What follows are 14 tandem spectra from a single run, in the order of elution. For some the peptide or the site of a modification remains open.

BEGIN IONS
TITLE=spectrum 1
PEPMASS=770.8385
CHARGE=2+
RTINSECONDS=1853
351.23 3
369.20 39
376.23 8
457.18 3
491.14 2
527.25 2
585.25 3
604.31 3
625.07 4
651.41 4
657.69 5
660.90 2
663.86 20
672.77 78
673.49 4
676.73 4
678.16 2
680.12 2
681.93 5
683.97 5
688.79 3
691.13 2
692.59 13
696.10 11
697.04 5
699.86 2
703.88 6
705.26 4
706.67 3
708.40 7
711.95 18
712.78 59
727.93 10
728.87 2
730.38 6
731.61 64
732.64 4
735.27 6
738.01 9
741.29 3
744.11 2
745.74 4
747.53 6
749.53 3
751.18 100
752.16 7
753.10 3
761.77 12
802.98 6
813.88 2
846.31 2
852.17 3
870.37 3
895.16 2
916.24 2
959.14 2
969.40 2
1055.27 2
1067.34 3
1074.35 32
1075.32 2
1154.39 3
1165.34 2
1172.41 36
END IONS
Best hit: (+229.16)-IS(+79.97)DSESEDPPR (prob. 0.85); (+229.16)-ISDSES(+79.97)EDPPR (prob. 0.10)
Ion assignments (top candidate): y(3) at 369.20, b(3)-H3PO4 at 527.25, b(4) at 711.95, prec-H2O(2+) at 761.77, y(8) at 916.24, b(8)-H3PO4 at 1074.35, b(8)-H3PO4 13C at 1075.32, b(8)-H2O at 1154.39, b(8) at 1172.41

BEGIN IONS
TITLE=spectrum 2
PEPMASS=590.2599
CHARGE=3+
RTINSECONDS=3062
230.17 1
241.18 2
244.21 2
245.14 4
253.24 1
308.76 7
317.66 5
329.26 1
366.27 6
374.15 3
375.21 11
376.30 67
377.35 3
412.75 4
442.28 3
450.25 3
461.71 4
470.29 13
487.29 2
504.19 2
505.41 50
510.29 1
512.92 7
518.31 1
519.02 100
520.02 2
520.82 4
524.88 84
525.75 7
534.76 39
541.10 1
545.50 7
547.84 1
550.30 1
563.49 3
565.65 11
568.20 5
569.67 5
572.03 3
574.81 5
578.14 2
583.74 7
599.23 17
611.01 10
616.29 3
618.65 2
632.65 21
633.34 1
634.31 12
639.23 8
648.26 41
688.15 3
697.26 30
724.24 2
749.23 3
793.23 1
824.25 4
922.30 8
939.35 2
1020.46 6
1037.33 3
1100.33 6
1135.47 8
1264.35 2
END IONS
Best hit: (+229.16)-VLS(+79.97)DS(+79.97)EDEEK(+229.16) (prob. 0.99)
Ion assignments: y(3)(2+) at 317.66, b(1) at 329.26, y(4)(2+) at 375.21, y(1) at 376.30, y(1) 13C at 377.35, b(2) at 442.28, b(6)-H3PO4(2+) at 461.71, y(2)-H2O at 487.29, y(2) at 505.41, b(7)-H3PO4(2+) at 519.02, b(7)(2+) at 568.20, b(8)-H3PO4(2+) at 583.74, b(8)(2+) at 632.65, y(3) at 634.31, b(9)-H3PO4(2+) at 648.26, b(9)(2+) at 697.26, b(6) at 1020.46, b(7) at 1135.47

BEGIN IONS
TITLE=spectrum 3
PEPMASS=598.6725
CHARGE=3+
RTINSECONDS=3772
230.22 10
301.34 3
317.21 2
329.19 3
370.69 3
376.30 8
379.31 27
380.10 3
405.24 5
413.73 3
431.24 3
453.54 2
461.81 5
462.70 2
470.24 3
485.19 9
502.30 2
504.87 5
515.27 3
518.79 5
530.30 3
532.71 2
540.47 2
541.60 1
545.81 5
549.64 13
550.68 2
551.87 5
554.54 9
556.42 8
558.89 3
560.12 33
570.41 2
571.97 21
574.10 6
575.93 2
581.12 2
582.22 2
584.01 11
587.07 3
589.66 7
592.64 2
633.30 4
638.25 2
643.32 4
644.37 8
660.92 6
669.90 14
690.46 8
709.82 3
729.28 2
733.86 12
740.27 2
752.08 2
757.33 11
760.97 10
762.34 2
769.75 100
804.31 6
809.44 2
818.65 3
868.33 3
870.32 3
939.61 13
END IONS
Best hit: (+229.16)-SNVGGLLS(+79.97)PQRK(+229.16) (prob. 0.99)
Ion assignments: b(1) at 317.21, y(1) at 376.30, b(6)(2+) or y(4)(2+) at 379.31, y(5)-H3PO4(2+) at 413.73, b(2) at 431.24, a(3) at 502.30, b(3) at 530.30, y(9)-H3PO4(2+) at 584.01, b(5) at 644.37, b(11)-H3PO4(2+) at 660.92, y(11)-H3PO4(2+) at 690.46, b(6) or y(4) at 757.33, y(6)-H3PO4 or b(8)-H3PO4 at 939.61

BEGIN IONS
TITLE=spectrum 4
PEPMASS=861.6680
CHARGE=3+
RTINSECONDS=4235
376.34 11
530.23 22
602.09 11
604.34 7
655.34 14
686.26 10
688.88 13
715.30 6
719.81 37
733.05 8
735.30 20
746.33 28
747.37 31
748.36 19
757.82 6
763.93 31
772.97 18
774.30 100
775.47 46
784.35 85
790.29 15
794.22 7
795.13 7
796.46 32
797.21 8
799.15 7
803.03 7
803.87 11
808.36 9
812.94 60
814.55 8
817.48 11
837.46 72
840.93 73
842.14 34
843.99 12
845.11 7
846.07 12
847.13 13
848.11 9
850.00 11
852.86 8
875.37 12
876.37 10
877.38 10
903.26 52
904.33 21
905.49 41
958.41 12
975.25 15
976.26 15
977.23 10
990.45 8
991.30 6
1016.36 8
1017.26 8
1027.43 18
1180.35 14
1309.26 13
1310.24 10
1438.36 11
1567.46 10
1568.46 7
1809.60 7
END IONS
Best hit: (+229.16)-EDNS(+79.97)S(+79.97)EEEEEIEPFPEER (prob. 0.90)
Ion assignments: y(4) at 530.23, b(8)(2+) at 655.34, b(9)(2+) at 719.81, b(10)-H3PO4(2+) at 735.30, y(12)-H2O(2+) at 757.82, y(6) at 774.30, y(6) 13C at 775.47, b(10)(2+) at 784.35, b(11)(2+) at 840.93, y(7) at 903.26, y(7) 13C at 904.33, b(12)(2+) at 905.49, y(8) at 1016.36, b(7) at 1180.35, b(8) at 1309.26, b(8) 13C at 1310.24, b(9) at 1438.36, b(10) at 1567.46, b(10) 13C at 1568.46, b(12) at 1809.60

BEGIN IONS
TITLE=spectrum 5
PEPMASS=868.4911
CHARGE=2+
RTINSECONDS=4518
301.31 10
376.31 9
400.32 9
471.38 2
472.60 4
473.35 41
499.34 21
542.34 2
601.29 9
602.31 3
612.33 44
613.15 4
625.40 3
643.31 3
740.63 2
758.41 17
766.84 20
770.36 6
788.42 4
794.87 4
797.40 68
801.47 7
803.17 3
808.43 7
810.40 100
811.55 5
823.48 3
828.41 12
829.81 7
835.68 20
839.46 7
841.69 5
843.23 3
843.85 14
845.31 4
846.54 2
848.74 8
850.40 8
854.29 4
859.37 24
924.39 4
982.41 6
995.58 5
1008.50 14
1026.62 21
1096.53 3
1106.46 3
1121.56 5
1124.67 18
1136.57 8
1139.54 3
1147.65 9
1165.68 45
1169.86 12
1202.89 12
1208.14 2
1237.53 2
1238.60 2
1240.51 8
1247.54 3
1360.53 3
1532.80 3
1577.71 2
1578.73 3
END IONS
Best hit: (+229.16)-AVVLPGGTATS(+79.97)PK(+229.16) (prob. 0.98)
Ion assignments: b(1) at 301.31, y(1) at 376.31, b(2) at 400.32, a(3) at 471.38, y(2) at 473.35, b(3) at 499.34, y(3)-H3PO4 at 542.34, b(4) at 612.33, b(4) 13C at 613.15, y(4)-H3PO4 at 643.31, b(7) at 823.48, prec-H2O(2+) at 859.37, b(9) at 995.58, y(9)-H3PO4 at 1026.62, b(10) at 1096.53, y(9)-H2O at 1106.46, y(9) at 1124.67, y(10)-H3PO4 at 1139.54, b(11)-H3PO4 at 1165.68, y(10) at 1237.53

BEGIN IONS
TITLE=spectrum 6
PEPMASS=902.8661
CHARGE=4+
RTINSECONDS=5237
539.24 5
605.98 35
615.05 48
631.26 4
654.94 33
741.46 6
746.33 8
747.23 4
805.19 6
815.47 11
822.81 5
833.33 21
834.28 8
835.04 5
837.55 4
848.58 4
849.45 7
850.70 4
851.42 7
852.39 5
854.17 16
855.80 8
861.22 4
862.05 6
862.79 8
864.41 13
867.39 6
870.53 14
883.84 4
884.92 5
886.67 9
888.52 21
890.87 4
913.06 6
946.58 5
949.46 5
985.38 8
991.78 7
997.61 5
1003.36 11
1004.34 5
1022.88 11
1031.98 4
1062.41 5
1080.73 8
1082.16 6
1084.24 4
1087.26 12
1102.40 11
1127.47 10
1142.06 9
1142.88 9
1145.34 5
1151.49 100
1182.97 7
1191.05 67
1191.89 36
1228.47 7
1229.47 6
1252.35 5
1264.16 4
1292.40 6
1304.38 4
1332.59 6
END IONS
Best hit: (+42.01)-MDVAES(+79.97)PERDPHS(+79.97)PEDEEQPQGLSDDDILR (prob. 0.90)
Ion assignments: y(11)(2+) at 615.05, y(5) at 631.26, y(6) at 746.33, y(6) 13C at 747.23, y(7)-H2O at 815.47, y(7) at 833.33, b(22)-H3PO4(3+) at 855.80, b(22)(3+) at 888.52, y(9)-H2O at 985.38, y(9) at 1003.36, y(9) 13C at 1004.34, b(19)-H3PO4(2+) at 1142.06, b(19)(2+) at 1191.05, y(11) at 1228.47, y(11) 13C at 1229.47, b(10) at 1252.35

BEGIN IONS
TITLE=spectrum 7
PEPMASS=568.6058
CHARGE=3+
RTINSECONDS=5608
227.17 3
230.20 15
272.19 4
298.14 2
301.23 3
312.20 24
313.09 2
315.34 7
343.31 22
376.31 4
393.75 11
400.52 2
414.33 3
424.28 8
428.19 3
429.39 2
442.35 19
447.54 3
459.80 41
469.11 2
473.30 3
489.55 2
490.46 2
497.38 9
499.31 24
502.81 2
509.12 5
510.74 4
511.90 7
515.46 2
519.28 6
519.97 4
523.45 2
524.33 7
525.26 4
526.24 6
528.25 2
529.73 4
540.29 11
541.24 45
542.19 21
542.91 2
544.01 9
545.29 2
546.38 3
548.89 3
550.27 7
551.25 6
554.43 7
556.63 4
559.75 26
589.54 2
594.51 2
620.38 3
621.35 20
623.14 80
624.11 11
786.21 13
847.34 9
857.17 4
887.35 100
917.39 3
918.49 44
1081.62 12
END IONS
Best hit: (+229.16)-FLMPEAYPSS(+79.97)PR (prob. 0.55); (+229.16)-FLMPEAYPS(+79.97)SPR (prob. 0.45)
Ion assignments (top candidate): y(2) at 272.19, y(5)(2+) at 312.20, y(6)(2+) at 393.75, b(5)(2+) at 424.28, y(4)-H3PO4 at 428.19, b(6)(2+) at 459.80, y(4)-NH3 at 509.12, y(4) at 526.24, b(7)(2+) at 541.24, b(3) at 621.35, y(5) at 623.14, y(5) 13C at 624.11, y(6) at 786.21, b(5) at 847.34, y(7) at 857.17, b(6) at 918.49, b(7) at 1081.62

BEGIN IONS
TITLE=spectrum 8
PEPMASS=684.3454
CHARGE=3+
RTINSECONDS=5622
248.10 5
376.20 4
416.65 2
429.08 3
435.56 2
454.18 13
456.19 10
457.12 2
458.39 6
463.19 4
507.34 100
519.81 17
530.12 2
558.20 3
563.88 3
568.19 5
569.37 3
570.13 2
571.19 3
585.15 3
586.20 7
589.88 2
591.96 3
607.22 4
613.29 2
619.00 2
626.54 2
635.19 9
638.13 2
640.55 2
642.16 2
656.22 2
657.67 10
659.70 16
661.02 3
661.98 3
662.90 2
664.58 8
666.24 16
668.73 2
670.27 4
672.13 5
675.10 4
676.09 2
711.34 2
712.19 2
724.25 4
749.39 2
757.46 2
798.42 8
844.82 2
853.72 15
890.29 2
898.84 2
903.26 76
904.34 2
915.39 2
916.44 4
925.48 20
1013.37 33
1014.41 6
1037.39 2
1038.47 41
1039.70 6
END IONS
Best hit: (+229.16)-MFVSSSGLPPS(+79.97)PVPSPR (prob. 0.90)
Ion assignments: y(4) at 456.19, y(4) 13C at 457.12, y(9)-H3PO4(2+) at 458.39, y(9)(2+) at 507.34, b(8)(2+) at 519.81, y(10)(2+) at 563.88, b(3) at 607.22, a(4) at 666.24, b(13)(2+) at 798.42, y(8) at 916.44, b(7) at 925.48, y(9) at 1013.37, y(9) 13C at 1014.41, b(8) at 1038.47

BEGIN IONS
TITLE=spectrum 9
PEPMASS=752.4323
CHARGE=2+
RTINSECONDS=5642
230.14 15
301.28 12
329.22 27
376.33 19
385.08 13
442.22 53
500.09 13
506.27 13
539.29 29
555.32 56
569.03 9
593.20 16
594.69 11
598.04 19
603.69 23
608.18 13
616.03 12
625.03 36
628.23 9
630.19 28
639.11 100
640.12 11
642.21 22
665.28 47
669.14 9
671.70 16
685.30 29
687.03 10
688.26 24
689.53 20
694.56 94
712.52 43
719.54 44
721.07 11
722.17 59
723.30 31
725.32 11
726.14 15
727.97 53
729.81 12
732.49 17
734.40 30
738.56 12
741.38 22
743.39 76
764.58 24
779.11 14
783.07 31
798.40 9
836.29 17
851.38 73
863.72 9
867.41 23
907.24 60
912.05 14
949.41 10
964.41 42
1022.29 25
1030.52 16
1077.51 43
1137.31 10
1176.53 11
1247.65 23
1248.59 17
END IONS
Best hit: (+229.16)-VLISVGS(+79.97)YK(+229.16) (prob. 0.99)
Ion assignments: a(1) at 301.28, b(1) at 329.22, y(1) at 376.33, b(2) at 442.22, y(2) at 539.29, b(3) at 555.32, y(3)-H3PO4 at 608.18, b(4) at 642.21, y(4)-H3PO4 at 665.28, y(3)-H2O at 688.26, b(5) at 741.38, prec-H2O(2+) at 743.39, y(5)-H3PO4 at 764.58, b(6) at 798.40, y(6)-H3PO4 at 851.38, b(7)-H3PO4 at 867.41, y(6) at 949.41, y(7)-H3PO4 at 964.41, b(8)-H3PO4 at 1030.52, y(8)-H3PO4 at 1077.51

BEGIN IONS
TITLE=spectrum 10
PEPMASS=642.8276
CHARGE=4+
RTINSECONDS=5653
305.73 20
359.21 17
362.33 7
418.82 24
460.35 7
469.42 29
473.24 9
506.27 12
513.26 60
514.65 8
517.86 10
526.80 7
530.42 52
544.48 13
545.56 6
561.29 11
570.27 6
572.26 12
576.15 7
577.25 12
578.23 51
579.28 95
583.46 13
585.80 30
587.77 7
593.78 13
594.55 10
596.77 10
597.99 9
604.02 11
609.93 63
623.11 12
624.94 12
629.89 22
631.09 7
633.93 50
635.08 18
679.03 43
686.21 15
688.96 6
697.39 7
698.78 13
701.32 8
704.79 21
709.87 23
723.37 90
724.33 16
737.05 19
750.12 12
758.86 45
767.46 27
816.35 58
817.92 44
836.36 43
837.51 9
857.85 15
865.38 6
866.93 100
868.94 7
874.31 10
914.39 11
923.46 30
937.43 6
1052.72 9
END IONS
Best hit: (+229.16)-LGLPLLTDC(+57.02)AQPSRPHGS(+79.97)PSR (prob. 0.90); (+229.16)-LGLPLLTDC(+57.02)AQPS(+79.97)RPHGSPSR (prob. 0.05)
Ion assignments (top candidate): y(3) at 359.21, b(5)(2+) at 362.33, y(13)(3+) at 506.27, b(3) at 513.26, y(10)-H2O(2+) at 570.27, y(15)(3+) at 578.23, y(10)(2+) at 579.28, y(12)-H3PO4(2+) at 629.89, y(12)(2+) at 679.03, y(18)(3+) at 686.21, b(11)-H2O(2+) at 697.39, b(5) at 723.37, b(5) 13C at 724.33, y(13)(2+) at 758.86, y(14)-H3PO4(2+) at 767.46, y(14)(2+) at 816.35, y(15)-H3PO4(2+) at 817.92, b(6) at 836.36, b(6) 13C at 837.51, y(15)(2+) at 866.93, y(16)-H3PO4(2+) at 874.31, y(16)(2+) at 923.46, b(7) at 937.43, b(8) at 1052.72

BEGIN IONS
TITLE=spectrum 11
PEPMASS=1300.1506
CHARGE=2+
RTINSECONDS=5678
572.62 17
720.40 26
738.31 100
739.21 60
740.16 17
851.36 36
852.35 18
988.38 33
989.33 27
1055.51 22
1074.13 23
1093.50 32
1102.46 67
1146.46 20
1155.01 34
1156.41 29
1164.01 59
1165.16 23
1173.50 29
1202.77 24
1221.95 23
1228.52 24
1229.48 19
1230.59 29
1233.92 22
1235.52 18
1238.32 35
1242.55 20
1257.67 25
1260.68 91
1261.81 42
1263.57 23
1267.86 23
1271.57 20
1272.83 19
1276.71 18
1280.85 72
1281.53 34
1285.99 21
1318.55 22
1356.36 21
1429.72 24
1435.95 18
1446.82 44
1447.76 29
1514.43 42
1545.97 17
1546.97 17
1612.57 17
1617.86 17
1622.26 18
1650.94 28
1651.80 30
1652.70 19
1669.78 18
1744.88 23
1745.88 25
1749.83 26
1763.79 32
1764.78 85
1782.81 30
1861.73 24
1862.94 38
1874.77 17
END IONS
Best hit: (+229.16)-S(+79.97)PTMEQAVQTASAHLPAPAAVGR (prob. 0.70); (+229.16)-SPT(+79.97)MEQAVQTASAHLPAPAAVGR (prob. 0.20)
Ion assignments (top candidate): y(8)-H2O at 720.40, y(8) at 738.31, y(8) 13C at 739.21, y(9) at 851.36, y(9) 13C at 852.35, y(10) at 988.38, y(10) 13C at 989.33, b(8)-H3PO4 at 1055.51, y(22)(2+) at 1102.46, y(12) at 1146.46, b(22)-H3PO4(2+) at 1164.01, b(9)-H2O at 1263.57, b(9) at 1281.53, y(14) at 1318.55, y(15)-NH3 at 1429.72, y(15) at 1446.82, y(15) 13C at 1447.76, y(16) at 1545.97, y(16) 13C at 1546.97, y(18) at 1744.88, y(18) 13C at 1745.88, b(15)-H3PO4 at 1763.79, b(15) at 1861.73

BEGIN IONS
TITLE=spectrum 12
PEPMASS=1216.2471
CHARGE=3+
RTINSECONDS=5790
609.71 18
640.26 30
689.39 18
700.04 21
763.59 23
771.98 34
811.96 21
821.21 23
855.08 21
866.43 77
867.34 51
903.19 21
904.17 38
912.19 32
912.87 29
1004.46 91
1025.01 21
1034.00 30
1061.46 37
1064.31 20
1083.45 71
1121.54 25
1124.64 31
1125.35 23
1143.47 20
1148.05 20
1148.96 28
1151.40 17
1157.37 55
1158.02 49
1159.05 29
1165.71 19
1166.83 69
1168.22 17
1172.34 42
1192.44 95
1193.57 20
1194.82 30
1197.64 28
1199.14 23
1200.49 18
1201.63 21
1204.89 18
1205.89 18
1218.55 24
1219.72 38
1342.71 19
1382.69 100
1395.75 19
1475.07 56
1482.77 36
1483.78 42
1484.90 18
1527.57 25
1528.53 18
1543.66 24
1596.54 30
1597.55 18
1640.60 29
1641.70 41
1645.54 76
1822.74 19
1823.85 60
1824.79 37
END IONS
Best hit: (+229.16)-TS(+79.97)SDSALHTSVMNPSPQDTYPGPTPPSILPSR (prob. 0.25); (+229.16)-TSS(+79.97)DSALHTSVMNPSPQDTYPGPTPPSILPSR (prob. 0.20); (+229.16)-TSSDS(+79.97)ALHTSVMNPSPQDTYPGPTPPSILPSR (prob. 0.15); (+229.16)-T(+79.97)SSDSALHTSVMNPSPQDTYPGPTPPSILPSR (prob. 0.10)
Ion assignments (top candidate): b(5)-H3PO4 at 689.39, b(13)-H3PO4(2+) at 771.98, b(13)(2+) at 821.21, y(8) at 866.43, y(8) 13C at 867.34, y(17)-H2O(2+) at 903.19, y(17)(2+) at 912.19, b(15)(2+) or b(16)-H3PO4(2+) at 912.87, y(19)(2+) at 1004.46, b(18)-H3PO4(2+) at 1034.00, y(20)(2+) at 1061.46, b(18)(2+) at 1083.45, y(11) at 1121.54, b(19)-H2O(2+) at 1124.64, y(12)-NH3 at 1201.63, y(12) at 1218.55, y(23)(2+) at 1219.72, y(14) at 1482.77, b(13) at 1640.60, y(17) at 1822.74, b(16)-H3PO4 at 1823.85

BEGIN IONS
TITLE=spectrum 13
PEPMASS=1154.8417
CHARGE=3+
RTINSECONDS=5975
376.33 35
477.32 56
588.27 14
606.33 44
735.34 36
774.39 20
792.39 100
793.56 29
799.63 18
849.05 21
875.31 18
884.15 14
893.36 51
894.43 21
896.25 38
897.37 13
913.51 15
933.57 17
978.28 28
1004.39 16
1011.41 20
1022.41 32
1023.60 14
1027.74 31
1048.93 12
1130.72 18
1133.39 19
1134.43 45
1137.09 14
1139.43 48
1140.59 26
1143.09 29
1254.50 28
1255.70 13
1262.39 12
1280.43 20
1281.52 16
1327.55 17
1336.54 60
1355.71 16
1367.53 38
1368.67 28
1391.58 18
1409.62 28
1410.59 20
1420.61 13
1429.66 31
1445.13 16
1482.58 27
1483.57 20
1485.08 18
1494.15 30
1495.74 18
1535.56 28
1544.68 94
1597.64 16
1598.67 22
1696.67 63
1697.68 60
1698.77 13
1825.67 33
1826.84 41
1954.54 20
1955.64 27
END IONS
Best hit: (+229.16)-EQS(+79.97)ELDQDLDDVEEVEEEETGEETK(+229.16) (prob. 0.99)
Ion assignments: y(1) at 376.33, y(2) at 477.32, y(3)-H2O at 588.27, y(3) at 606.33, y(4) at 735.34, y(5)-H2O at 774.39, y(5) at 792.39, y(5) 13C at 793.56, b(12)(2+) at 849.05, y(13)(2+) at 884.15, y(6) at 893.36, y(6) 13C at 894.43, b(5) at 896.25, b(5) 13C at 897.37, b(13)(2+) at 913.51, y(14)(2+) at 933.57, b(14)(2+) or b(15)-H3PO4(2+) at 978.28, y(7)-H2O at 1004.39, b(6) at 1011.41, y(7) at 1022.41, y(7) 13C at 1023.60, b(15)(2+) at 1027.74, y(16)(2+) at 1048.93, b(7) at 1139.43, b(7) 13C at 1140.59, b(8) at 1254.50, b(8) 13C at 1255.70, y(9) at 1280.43, y(9) 13C at 1281.52, b(20)(2+) at 1336.54, b(21)-H2O(2+) at 1355.71, b(9) at 1367.53, b(9) 13C at 1368.67, y(10)-H2O at 1391.58, y(10) at 1409.62, y(10) 13C at 1410.59, b(10) at 1482.58, b(10) 13C at 1483.57, b(23)-H2O(2+) or b(23)-NH3(2+) at 1485.08, b(24)-H2O(2+) or b(24)-NH3(2+) at 1535.56, b(11) at 1597.64, b(12)-H3PO4 at 1598.67, b(12) at 1696.67, b(12) 13C at 1697.68, b(13) at 1825.67, b(13) 13C at 1826.84

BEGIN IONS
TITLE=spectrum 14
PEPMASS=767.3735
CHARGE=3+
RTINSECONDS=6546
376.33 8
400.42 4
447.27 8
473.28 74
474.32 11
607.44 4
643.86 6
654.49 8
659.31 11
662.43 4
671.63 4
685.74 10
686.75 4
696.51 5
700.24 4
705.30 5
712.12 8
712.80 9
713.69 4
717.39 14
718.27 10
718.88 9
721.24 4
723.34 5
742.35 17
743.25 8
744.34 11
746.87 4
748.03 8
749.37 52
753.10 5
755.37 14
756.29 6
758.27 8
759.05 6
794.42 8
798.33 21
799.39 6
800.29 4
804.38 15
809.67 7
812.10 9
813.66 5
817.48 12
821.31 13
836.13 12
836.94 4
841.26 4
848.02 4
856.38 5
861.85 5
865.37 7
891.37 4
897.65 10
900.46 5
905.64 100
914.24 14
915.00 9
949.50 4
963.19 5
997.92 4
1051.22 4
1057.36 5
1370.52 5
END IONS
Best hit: (+229.16)-SSSMS(+79.97)YVDGFIGTWPK(+229.16) (prob. 0.80); (+229.16)-SSSMSY(+79.97)VDGFIGTWPK(+229.16) (prob. 0.10)
Ion assignments (top candidate): y(2) at 473.28, y(2) 13C at 474.32, y(3) at 659.31, b(10)(2+) at 685.74, b(11)(2+) or y(4)-H2O at 742.35, y(5) at 817.48, b(13)(2+) at 821.31, y(13)-H3PO4(2+) at 856.38, b(14)-H3PO4(2+) at 865.37, y(13)(2+) at 905.64, b(15)-H3PO4(2+) or b(14)(2+) at 914.24, b(10) at 1370.52

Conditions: The material is from Homo sapiens. The study examines how short (3 h) amino acid withdrawal remodels the phosphoproteome of cytosolic and nuclear fractions of HEK293T cells. Fractionated samples from fed and starved cells were combined by TMT labelling, enriched for phosphopeptides and split into high-pH fractions. Recorded for this sample: strain: HEK293T; material: cells; extract: phosphopeptide enrichment (Fe-NTA); fraction: 1. Proteolytic enzyme: trypsin. Data were collected with CID fragmentation on Orbitrap Fusion Lumos. Fragment masses are of low resolution, good to about 0.5 m/z.